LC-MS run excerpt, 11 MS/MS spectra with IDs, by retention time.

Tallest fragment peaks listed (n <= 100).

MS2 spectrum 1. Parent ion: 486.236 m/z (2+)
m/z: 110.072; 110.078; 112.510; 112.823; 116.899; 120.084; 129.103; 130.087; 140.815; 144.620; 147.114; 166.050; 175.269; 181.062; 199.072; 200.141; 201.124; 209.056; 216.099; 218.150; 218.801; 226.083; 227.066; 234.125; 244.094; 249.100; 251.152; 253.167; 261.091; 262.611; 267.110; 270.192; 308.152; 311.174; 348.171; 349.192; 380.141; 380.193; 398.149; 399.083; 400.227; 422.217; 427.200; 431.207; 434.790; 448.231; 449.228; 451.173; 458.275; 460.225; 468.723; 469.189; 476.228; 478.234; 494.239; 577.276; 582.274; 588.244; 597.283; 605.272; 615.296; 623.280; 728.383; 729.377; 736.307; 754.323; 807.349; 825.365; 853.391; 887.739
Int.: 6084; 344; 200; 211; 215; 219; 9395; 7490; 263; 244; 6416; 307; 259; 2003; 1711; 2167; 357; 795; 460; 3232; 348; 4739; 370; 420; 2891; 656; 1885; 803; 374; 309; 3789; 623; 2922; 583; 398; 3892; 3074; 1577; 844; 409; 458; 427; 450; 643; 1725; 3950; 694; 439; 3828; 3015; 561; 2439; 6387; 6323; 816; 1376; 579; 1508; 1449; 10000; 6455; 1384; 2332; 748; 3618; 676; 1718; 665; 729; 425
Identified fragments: 147.114 y1, 218.150 y2, 349.192 y3, 478.234 y4, 615.296 y5, 308.152 y5 2+, 728.383 y6, 244.094 b2, 494.239 b4, 623.280 b5, 754.323 b6, 825.365 b7, 129.103 y1-H2O, 130.087 y1-NH3, 200.141 y2-H2O, 201.124 y2-NH3, 460.225 y4-H2O, 597.283 y5-H2O, 226.083 b2-H2O, 227.066 b2-NH3, 476.228 b4-H2O, 605.272 b5-H2O, 736.307 b6-H2O, 807.349 b7-H2O, 216.099 a2, 249.100 internal HE-H2O, 251.152 internal LH, 261.091 internal EM, 267.110 internal HE, 380.141 internal HEM-H2O, 380.193 internal LHE, 398.149 internal HEM, 469.189 internal HEMA, 110.072 immonium H
Ranked matches:
- ENLHEMAK [near certain, 99%]
Bond coverage: 6 of 7; Order not fixed by the main ion series: E1-N2

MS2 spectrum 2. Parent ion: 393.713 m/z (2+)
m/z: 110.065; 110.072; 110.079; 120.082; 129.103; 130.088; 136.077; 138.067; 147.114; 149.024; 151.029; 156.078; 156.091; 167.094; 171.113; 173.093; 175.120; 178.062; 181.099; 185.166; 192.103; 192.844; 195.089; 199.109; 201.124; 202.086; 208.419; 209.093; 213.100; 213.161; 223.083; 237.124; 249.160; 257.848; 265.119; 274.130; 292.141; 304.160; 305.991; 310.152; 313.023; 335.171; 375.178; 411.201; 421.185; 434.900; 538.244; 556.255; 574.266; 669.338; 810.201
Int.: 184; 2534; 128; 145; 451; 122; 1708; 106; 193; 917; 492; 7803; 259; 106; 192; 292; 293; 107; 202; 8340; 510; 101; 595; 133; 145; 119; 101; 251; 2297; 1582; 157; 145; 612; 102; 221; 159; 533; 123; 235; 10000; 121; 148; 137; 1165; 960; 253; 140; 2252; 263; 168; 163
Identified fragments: 156.078 y1, 213.100 y2, 310.152 y3, 411.201 y4, 574.266 y5, 213.161 b2, 138.067 y1-H2O, 195.089 y2-H2O, 292.141 y3-H2O, 556.255 y5-H2O, 669.338 y6-H2O, 335.171 y6-H2O 2+, 185.166 a2, 171.113 internal TP-CO, 181.099 internal TP-H2O, 199.109 internal TP, 237.124 internal YT-CO, 265.119 internal YT, 110.072 immonium H, 136.077 immonium Y
Ranked matches:
- VLYTPGH [near certain, 98%]
Bond coverage: 5 of 6; Order not fixed by the main ion series: V1-L2

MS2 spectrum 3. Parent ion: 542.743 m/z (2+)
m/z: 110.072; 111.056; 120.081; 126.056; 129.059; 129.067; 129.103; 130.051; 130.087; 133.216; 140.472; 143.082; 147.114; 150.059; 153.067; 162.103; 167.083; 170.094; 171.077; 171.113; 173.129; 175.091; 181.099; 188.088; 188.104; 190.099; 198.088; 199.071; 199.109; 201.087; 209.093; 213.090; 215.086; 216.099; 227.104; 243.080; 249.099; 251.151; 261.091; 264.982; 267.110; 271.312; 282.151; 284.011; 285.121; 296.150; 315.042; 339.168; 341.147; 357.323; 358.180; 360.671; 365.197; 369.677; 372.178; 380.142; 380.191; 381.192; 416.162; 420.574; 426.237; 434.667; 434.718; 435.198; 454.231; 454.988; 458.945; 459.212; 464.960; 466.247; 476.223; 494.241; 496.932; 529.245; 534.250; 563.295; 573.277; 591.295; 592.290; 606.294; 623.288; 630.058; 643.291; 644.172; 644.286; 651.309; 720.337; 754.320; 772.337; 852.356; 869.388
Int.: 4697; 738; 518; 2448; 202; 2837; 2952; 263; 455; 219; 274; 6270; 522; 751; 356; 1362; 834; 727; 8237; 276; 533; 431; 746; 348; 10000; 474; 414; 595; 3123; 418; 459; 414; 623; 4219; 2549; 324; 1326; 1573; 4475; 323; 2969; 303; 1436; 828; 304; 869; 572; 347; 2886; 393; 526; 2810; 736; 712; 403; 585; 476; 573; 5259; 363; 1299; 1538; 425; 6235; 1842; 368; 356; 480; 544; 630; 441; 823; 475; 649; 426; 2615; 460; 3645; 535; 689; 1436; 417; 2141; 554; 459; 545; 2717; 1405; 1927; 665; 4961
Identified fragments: 150.059 y1, 416.162 y3, 529.245 y4, 643.291 y5, 772.337 y6, 869.388 y7, 435.198 y7 2+, 216.099 b2, 261.091 y2-H2O, 754.320 y6-H2O, 852.356 y7-NH3, 198.088 b2-H2O, 199.071 b2-NH3, 651.309 b6-H2O, 459.212 b8-H2O 2+, 188.104 a2, 341.147 internal PEN, 365.197 internal NLH, 454.231 internal PENL, 494.241 internal ENLH, 591.295 internal PENLH, 720.337 internal PENLHE, 110.072 immonium H
Ranked matches:
- NTPENLHEM [near certain, 99%]
Bond coverage: 6 of 8; Order not fixed by the main ion series: N1-T2, H7-E8

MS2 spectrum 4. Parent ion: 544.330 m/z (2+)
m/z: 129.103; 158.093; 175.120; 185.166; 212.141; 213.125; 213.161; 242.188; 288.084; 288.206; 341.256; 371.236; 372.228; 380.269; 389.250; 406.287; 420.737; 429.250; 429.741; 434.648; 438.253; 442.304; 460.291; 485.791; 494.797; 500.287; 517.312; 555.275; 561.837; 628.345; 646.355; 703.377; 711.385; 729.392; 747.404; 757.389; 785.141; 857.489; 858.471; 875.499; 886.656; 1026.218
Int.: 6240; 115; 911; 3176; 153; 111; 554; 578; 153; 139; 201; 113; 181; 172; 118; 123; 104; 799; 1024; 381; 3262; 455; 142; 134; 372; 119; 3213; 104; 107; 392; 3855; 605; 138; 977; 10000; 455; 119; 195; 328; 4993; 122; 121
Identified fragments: 175.120 y1, 288.206 y2, 389.250 y3, 460.291 y4, 517.312 y5, 646.355 y6, 747.404 y7, 875.499 y8, 438.253 y8 2+, 494.797 y9 2+, 213.161 b2, 341.256 b3, 442.304 b4, 158.093 y1-NH3, 372.228 y3-NH3, 500.287 y5-NH3, 628.345 y6-H2O, 729.392 y7-H2O, 857.489 y8-H2O, 858.471 y8-NH3, 429.250 y8-H2O 2+, 429.741 y8-NH3 2+, 485.791 y9-H2O 2+, 185.166 a2, 242.188 internal IK
Ranked matches:
- VIKTEGATLR [near certain, 99%]
Bond coverage: 9 of 9; Order not fixed by the main ion series: none

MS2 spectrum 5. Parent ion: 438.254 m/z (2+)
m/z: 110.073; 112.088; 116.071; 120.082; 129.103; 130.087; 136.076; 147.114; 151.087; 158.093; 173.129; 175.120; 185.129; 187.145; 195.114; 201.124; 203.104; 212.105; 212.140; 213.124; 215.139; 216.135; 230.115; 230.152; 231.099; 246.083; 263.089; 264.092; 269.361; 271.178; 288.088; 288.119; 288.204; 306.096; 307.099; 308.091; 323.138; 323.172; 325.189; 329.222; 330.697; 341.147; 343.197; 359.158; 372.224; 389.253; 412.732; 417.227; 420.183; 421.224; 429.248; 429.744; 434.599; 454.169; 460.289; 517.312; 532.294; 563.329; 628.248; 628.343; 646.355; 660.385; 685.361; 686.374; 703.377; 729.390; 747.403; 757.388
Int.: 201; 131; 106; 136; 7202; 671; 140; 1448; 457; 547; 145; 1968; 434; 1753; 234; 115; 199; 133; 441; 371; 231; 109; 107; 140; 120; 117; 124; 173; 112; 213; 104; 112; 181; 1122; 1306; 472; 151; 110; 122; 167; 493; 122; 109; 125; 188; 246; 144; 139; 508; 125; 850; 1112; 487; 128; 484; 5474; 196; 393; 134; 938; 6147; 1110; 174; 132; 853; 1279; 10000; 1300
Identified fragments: 175.120 y1, 288.204 y2, 389.253 y3, 460.289 y4, 517.312 y5, 646.355 y6, 747.403 y7, 230.152 b2, 158.093 y1-NH3, 271.178 y2-NH3, 372.224 y3-NH3, 628.343 y6-H2O, 729.390 y7-H2O, 212.140 b2-H2O, 213.124 b2-NH3, 429.248 p-H2O 2+, 429.744 p-NH3 2+, 187.145 internal TL-CO, 203.104 internal TE-CO, 212.105 internal GAT-H2O, 215.139 internal TL, 230.115 internal GAT, 231.099 internal TE, 288.119 internal TEG, 343.197 internal GATL, 359.158 internal TEGA, 112.088 immonium R-NH3
Ranked matches:
- KTEGATLR [near certain, 99%]
Bond coverage: 7 of 7; Order not fixed by the main ion series: none

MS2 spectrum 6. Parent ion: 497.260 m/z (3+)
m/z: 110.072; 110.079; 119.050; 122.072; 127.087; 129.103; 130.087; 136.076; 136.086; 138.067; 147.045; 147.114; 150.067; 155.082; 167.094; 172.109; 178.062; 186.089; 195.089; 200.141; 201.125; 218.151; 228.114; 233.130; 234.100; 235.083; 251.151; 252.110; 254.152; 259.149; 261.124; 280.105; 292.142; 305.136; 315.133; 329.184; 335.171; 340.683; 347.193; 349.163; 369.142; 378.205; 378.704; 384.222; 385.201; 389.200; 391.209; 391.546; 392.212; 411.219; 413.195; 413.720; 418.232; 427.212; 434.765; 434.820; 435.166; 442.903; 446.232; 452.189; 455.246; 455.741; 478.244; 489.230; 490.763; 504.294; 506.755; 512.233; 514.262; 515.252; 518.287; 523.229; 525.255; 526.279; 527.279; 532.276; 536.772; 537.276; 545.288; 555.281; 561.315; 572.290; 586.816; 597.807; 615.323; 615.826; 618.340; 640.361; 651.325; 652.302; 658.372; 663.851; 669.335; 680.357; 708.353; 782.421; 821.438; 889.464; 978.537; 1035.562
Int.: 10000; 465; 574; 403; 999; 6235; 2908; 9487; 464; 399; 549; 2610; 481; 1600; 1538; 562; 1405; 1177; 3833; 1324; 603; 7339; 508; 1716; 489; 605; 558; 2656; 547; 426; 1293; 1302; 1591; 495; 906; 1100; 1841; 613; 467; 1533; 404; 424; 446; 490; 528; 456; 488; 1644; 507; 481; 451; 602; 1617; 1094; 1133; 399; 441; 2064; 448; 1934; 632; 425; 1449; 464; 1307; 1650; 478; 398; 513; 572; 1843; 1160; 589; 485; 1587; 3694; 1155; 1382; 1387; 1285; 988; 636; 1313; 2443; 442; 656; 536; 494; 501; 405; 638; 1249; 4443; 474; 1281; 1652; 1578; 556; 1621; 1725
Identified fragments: 147.114 y1, 218.151 y2, 347.193 y3, 418.232 y4, 532.276 y5, 669.335 y6, 335.171 y6 2+, 782.421 y7, 978.537 y9, 1035.562 y10, 518.287 y10 2+, 586.816 y11 2+, 391.546 y11 3+, 615.323 y12 2+, 663.851 y13 2+, 442.903 y13 3+, 261.124 b2, 512.233 b5, 708.353 b7, 821.438 b8, 411.219 b8 2+, 536.772 b10 2+, 572.290 b11 2+, 129.103 y1-H2O, 130.087 y1-NH3, 200.141 y2-H2O, 201.125 y2-NH3, 329.184 y3-H2O, 514.262 y5-H2O, 515.252 y5-NH3, 651.325 y6-H2O, 652.302 y6-NH3, 233.130 a2, 680.357 a7, 127.087 internal PG-CO, 155.082 internal PG, 167.094 internal GH-CO, 186.089 internal NA, 195.089 internal GH, 251.151 internal IH, 252.110 internal HN, 254.152 internal GPV, 292.142 internal PGH, 315.133 internal NAE, 349.163 internal PGHG, 391.209 internal HGPV, 452.189 internal HNAE, 545.288 internal PGHGPV, 561.315 internal PVIHN, 110.072 immonium H, 136.076 immonium Y, 537.276 b10 2+ 13C, 615.826 y12 2+ 13C
Ranked matches:
- YPGHGPVIHNAEAK [near certain, 99%]
Bond coverage: 12 of 13; Order not fixed by the main ion series: P6-V7

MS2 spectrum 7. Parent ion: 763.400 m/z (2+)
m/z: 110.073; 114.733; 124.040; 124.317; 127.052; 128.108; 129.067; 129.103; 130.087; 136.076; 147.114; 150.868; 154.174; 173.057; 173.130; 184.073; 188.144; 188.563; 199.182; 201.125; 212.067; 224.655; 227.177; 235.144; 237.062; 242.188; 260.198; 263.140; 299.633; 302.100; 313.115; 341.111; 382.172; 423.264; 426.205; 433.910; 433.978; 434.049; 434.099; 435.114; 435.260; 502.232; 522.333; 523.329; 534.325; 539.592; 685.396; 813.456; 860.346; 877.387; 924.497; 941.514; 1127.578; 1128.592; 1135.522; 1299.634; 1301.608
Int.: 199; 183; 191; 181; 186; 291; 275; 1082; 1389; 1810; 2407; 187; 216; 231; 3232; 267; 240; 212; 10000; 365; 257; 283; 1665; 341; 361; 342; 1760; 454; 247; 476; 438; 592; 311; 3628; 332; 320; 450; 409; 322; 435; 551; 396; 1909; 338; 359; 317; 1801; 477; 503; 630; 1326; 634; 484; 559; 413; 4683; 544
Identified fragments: 147.114 y1, 260.198 y2, 423.264 y3, 522.333 y4, 685.396 y5, 813.456 y6, 941.514 y7, 1127.578 y9, 1299.634 y11, 227.177 b2, 129.103 y1-H2O, 130.087 y1-NH3, 242.188 y2-H2O, 924.497 y7-NH3, 199.182 a2, 173.057 internal GN(deam), 235.144 internal YV-CO, 263.140 internal YV, 302.100 internal N(deam)GE, 426.205 internal YVY, 136.076 immonium Y
Ranked matches:
- IIGN(deam)GEQQYVYLK [near certain, 99%]
Bond coverage: 9 of 12; Order not fixed by the main ion series: G3-N4, G5-E6

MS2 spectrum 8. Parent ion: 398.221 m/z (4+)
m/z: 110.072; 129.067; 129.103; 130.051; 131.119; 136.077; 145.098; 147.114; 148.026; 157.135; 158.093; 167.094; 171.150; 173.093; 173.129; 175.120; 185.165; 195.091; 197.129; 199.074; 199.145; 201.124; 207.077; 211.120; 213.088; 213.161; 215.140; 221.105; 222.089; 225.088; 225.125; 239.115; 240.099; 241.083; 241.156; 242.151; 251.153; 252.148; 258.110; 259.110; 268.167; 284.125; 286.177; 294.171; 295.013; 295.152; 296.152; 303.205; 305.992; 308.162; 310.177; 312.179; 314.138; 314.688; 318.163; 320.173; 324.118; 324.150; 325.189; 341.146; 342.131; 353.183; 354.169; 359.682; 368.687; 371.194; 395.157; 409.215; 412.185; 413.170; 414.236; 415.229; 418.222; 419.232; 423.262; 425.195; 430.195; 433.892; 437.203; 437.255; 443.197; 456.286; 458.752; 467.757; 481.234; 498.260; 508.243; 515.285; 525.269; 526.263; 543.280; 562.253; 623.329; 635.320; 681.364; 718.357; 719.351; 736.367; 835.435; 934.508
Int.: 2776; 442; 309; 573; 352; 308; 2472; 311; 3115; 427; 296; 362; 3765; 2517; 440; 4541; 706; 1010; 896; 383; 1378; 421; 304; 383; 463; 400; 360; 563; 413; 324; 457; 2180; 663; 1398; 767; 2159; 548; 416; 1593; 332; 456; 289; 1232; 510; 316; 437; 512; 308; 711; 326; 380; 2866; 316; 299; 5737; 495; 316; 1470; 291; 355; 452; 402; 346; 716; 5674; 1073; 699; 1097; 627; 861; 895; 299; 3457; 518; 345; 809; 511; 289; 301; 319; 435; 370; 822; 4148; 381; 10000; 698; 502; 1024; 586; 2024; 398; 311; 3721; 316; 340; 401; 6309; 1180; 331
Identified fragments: 175.120 y1, 312.179 y2, 498.260 y3, 635.320 y4, 318.163 y4 2+, 736.367 y5, 368.687 y5 2+, 835.435 y6, 418.222 y6 2+, 934.508 y7, 467.757 y7 2+, 173.093 b2, 286.177 b3, 414.236 b4, 543.280 b5, 158.093 y1-NH3, 294.171 y2-H2O, 295.152 y2-NH3, 481.234 y3-NH3, 718.357 y5-H2O, 359.682 y5-H2O 2+, 409.215 y6-H2O 2+, 458.752 y7-H2O 2+, 268.167 b3-H2O, 525.269 b5-H2O, 145.098 a2, 515.285 a5, 171.150 internal VV-CO, 173.129 internal VT-CO, 185.165 internal IV-CO, 199.145 internal VV, 201.124 internal VT, 211.120 internal TH-CO, 213.161 internal IV, 221.105 internal TH-H2O, 239.115 internal TH, 240.099 internal QE-H2O, 242.151 internal IQ, 258.110 internal QE, 296.152 internal HW-CO, 324.150 internal HW, 353.183 internal IQE-H2O, 371.194 internal IQE, 425.195 internal THW, 437.255 internal VVTH, 562.253 internal THWH, 110.072 immonium H
Ranked matches:
- TAIQEIVVTHWHR [near certain, 99%]
Bond coverage: 11 of 12; Order not fixed by the main ion series: T1-A2

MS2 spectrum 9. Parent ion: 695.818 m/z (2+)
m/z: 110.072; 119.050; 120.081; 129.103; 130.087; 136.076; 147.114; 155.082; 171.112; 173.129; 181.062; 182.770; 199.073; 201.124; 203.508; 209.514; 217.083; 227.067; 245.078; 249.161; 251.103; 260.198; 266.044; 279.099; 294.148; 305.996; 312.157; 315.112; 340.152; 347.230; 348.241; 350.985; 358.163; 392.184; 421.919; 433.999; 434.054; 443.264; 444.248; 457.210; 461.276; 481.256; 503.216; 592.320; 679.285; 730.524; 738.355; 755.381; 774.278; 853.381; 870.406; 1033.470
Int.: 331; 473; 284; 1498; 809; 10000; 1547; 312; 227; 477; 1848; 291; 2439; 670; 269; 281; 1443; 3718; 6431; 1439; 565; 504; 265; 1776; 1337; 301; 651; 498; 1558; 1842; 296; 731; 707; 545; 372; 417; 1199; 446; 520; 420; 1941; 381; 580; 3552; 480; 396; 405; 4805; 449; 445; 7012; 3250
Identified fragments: 147.114 y1, 260.198 y2, 347.230 y3, 461.276 y4, 592.320 y5, 755.381 y6, 870.406 y7, 1033.470 y8, 245.078 b2, 358.163 b3, 129.103 y1-H2O, 130.087 y1-NH3, 443.264 y4-H2O, 444.248 y4-NH3, 738.355 y6-NH3, 853.381 y7-NH3, 227.067 b2-H2O, 340.152 b3-H2O, 503.216 b4-H2O, 217.083 a2, 173.129 internal SL-CO, 201.124 internal SL, 251.103 internal YD-CO, 279.099 internal YD, 392.184 internal DLY, 136.076 immonium Y
Ranked matches:
- EDLYDYMNSLK [near certain, 99%]
Bond coverage: 9 of 10; Order not fixed by the main ion series: E1-D2

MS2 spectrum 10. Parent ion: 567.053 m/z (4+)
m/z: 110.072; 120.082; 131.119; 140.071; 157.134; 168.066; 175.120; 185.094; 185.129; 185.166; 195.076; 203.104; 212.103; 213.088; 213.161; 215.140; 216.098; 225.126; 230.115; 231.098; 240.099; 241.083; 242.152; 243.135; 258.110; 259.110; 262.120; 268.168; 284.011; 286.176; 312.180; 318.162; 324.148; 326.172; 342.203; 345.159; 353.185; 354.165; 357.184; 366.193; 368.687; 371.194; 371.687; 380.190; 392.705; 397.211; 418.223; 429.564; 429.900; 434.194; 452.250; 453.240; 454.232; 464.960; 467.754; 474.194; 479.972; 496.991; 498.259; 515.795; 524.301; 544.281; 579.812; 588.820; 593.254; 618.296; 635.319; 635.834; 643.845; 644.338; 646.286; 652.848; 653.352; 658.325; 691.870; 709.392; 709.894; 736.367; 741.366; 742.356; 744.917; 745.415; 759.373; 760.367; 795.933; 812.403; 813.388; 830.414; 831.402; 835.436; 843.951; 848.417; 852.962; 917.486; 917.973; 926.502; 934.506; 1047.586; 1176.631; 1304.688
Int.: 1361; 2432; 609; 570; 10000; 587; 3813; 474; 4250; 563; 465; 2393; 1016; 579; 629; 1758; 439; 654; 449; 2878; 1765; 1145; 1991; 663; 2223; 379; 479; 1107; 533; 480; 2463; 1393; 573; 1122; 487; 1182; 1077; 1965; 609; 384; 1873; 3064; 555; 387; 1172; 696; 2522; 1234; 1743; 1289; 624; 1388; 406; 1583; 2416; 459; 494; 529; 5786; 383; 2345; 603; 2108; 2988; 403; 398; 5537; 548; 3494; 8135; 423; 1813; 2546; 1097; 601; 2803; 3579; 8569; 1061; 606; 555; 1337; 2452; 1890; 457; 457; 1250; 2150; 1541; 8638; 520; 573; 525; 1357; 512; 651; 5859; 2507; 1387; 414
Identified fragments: 175.120 y1, 312.180 y2, 498.259 y3, 635.319 y4, 318.162 y4 2+, 736.367 y5, 368.687 y5 2+, 835.436 y6, 418.223 y6 2+, 934.506 y7, 467.754 y7 2+, 1047.586 y8, 524.301 y8 2+, 1176.631 y9, 588.820 y9 2+, 1304.688 y10, 652.848 y10 2+, 709.392 y11 2+, 744.917 y12 2+, 185.129 b2, 286.176 b3, 848.417 b8, 618.296 y4-NH3, 917.486 y7-NH3, 579.812 y9-H2O 2+, 643.845 y10-H2O 2+, 644.338 y10-NH3 2+, 843.951 y14-NH3 2+, 268.168 b3-H2O, 397.211 b4-H2O, 544.281 b5-H2O, 658.325 b6-H2O, 759.373 b7-H2O, 830.414 b8-H2O, 157.134 a2, 185.166 internal IV-CO, 203.104 internal TE-CO, 213.088 internal TE-H2O, 213.161 internal IV, 215.140 internal LT, 216.098 internal NT, 225.126 internal EI-H2O, 230.115 internal QE-CO, 231.098 internal TE, 240.099 internal QE-H2O, 242.152 internal IQ, 243.135 internal EI, 258.110 internal QE, 262.120 internal FN, 324.148 internal HW, 342.203 internal EIV, 353.185 internal IQE-H2O, 371.194 internal IQE, 110.072 immonium H, 120.082 immonium F, 653.352 y10 2+ 13C, 709.894 y11 2+ 13C
Ranked matches:
- ALTEFNTAIQEIVVTHWHR [near certain, 99%]
Bond coverage: 14 of 18; Order not fixed by the main ion series: A1-L2, E4-T7

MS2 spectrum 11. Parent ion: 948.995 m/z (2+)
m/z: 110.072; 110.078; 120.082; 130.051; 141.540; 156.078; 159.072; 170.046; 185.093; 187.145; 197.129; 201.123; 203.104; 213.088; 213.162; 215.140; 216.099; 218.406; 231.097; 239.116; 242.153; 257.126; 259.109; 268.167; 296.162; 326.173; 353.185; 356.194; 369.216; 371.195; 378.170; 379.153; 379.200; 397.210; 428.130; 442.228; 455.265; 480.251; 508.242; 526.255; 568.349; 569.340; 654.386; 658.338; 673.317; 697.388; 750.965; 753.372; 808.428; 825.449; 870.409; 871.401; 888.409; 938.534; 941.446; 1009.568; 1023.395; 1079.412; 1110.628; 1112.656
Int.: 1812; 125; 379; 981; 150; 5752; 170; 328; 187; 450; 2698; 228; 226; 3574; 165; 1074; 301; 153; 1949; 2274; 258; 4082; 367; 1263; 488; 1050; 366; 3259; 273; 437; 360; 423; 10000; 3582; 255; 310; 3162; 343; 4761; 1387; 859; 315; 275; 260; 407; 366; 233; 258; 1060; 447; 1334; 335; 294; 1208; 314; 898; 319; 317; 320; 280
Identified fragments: 156.078 y1, 257.126 y2, 356.194 y3, 455.265 y4, 568.349 y5, 697.388 y6, 825.449 y7, 938.534 y8, 1009.568 y9, 1110.628 y10, 296.162 b3, 397.210 b4, 526.255 b5, 673.317 b6, 888.409 b8, 239.116 y2-H2O, 808.428 y7-NH3, 379.200 b4-H2O, 508.242 b5-H2O, 870.409 b8-H2O, 941.446 b9-H2O, 268.167 a3, 369.216 a4, 187.145 internal LT-CO, 197.129 internal LT-H2O, 201.123 internal VT, 203.104 internal TE-CO, 213.088 internal TE-H2O, 213.162 internal IV, 215.140 internal LT, 216.099 internal NT, 231.097 internal TE, 242.153 internal IQ, 353.185 internal IQE-H2O, 371.195 internal IQE, 378.170 internal TEF, 442.228 internal AIQE, 110.072 immonium H, 120.082 immonium F
Ranked matches:
- (pyro)-QALTEFNTAIQEIVVTH [near certain, 99%]
Bond coverage: 14 of 16; Order not fixed by the main ion series: Q1-L3

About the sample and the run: The biological source of the sample is Homo sapiens. Fragmentation used: HCD.